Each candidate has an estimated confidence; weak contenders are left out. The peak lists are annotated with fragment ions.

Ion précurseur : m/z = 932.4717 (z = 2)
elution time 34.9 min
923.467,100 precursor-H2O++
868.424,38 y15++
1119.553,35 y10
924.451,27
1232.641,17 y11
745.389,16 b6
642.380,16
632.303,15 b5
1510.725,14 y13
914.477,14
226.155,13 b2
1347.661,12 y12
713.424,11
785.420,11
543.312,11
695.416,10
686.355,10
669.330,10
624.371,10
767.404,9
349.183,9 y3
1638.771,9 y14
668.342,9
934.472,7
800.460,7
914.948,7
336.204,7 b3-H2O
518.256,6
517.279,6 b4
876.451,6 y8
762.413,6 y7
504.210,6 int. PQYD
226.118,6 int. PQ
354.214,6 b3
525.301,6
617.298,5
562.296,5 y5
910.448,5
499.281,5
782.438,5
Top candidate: KPQYDIWGNTVNVSSR
Reliability: 99%
Not ruled out: none in contention
Modified residues: none | Theoretical neutral mass: 1862.9275 Da | Error: +0.7 ppm | Share of listed intensity explained: 62% | Backbone bonds with an ion: 10 of 15 | Order taken from the database: W7-G8, T10-V11, N12-V13, S14-R16

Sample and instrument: Sample details: run type: standard. For these spectra the fragmentation method was HCD. These are synthetic peptides, not a digest.